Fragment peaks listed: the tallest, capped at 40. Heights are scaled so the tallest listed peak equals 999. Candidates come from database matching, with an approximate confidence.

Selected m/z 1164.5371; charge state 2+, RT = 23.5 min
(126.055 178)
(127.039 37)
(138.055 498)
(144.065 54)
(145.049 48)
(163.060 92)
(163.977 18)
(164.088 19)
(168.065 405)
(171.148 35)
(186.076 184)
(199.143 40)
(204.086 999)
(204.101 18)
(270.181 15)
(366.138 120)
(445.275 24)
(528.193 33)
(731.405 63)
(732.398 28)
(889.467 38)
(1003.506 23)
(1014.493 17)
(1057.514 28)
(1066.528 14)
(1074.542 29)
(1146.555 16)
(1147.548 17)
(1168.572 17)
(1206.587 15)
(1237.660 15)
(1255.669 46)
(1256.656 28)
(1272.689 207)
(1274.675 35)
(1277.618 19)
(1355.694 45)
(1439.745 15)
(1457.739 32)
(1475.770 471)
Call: VVAN(HexNAc2Hex4)GTGTQGQLK picked at isotope +1 (90%)
Mods: an N-glycan of composition HexNAc2Hex4 on N4 | Formula: C93H159N19O49 | Calculated mass: 2326.0534 Da | Bonds covered: 5 of 12 | Taxon: Homo sapiens
Matched peaks:
(126.055 178) ?
(127.039 37) ?
(138.055 498) ox HexNAc fragment
(144.065 54) ox HexNAc fragment
(145.049 48) ?
(163.060 92) ?
(163.977 18) ?
(164.088 19) ?
(168.065 405) ox HexNAc-2H2O
(171.148 35) a2
(186.076 184) ox HexNAc-H2O
(199.143 40) b2
(204.086 999) ox HexNAc
(204.101 18) ?
(270.181 15) b3
(366.138 120) ox HexHexNAc
(445.275 24) y4
(528.193 33) ox Hex2HexNAc
(731.405 63) y7
(732.398 28) ?
(889.467 38) y9
(1003.506 23) y10
(1014.493 17) ?
(1057.514 28) y11-NH3
(1066.528 14) ?
(1074.542 29) y11
(1146.555 16) ?
(1147.548 17) ?
(1168.572 17) ?
(1206.587 15) ?
(1237.660 15) ?
(1255.669 46) ?
(1256.656 28) ?
(1272.689 207) Y0
(1274.675 35) ?
(1277.618 19) ?
(1355.694 45) ?
(1439.745 15) ?
(1457.739 32) ?
(1475.770 471) Y1

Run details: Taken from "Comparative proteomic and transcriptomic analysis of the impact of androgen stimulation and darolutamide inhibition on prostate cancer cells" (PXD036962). Sampled organism(s): Homo sapiens. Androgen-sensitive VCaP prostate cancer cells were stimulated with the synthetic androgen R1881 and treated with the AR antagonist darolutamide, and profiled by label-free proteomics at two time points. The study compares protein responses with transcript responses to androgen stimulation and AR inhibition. Proteins were subjected to digestion with trypsin. Mass spectrometer Q Exactive Plus, fragmentation HCD.